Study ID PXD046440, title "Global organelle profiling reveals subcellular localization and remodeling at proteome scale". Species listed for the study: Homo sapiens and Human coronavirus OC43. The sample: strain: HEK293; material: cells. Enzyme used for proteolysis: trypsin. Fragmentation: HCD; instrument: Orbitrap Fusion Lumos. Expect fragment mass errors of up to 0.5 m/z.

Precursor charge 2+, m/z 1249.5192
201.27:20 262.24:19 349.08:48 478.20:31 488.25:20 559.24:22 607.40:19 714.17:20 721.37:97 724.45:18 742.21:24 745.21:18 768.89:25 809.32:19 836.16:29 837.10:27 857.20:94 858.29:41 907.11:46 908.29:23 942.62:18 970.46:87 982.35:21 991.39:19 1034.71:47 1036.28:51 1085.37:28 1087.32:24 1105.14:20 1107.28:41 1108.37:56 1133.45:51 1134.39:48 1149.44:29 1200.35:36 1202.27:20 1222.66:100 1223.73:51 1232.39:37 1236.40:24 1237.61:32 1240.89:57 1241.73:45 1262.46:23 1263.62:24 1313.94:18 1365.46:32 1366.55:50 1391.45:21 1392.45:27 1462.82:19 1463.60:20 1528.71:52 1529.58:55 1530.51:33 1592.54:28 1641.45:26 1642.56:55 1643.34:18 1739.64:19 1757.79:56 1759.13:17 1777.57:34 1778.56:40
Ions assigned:
262.24 y2 +DK
349.08 y3 +S
478.20 y4 +E
607.40 y5 +E
721.37 y6 +N
836.16 y7 +D
907.11 y8 +A
1036.28 y9 +E
1107.28 y10 +A
1236.40 y11 +E
1365.46 y12 +E
1528.71 y13 +Y
1641.45 y14 +I
1034.71 y18++
1085.37 y19++ +T
1149.44 y20++ +E
1200.35 y21++ +T
201.27 b2 +VT
742.21 b7
857.20 b8 +D
970.46 b9 +I
1133.45 b10 +Y
1262.46 b11 +E
1391.45 b12 +E
1777.57 b16
1739.64 y15-NH3
714.17 a7
858.29 b8 isotope
908.29 y8 isotope
1529.58 y13 isotope
1778.56 b16 isotope
Sequences that fit:
  VTETSSHDIYEEAEADNEESDK, probability 99%
Modified residues: none
Chemical formula: C101H152N26O48
Theoretical neutral mass: 2497.0252 Da
Mass error: -0.6 ppm
Matched intensity: 53%
Backbone bonds with an ion: 18 of 21
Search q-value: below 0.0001
From protein: MAP7 domain-containing protein 3 (MAP7D3, Q8IWC1)
Neutral mass: 2497.024 Da
Order not shown by the fragments: S5-H7, D21-K22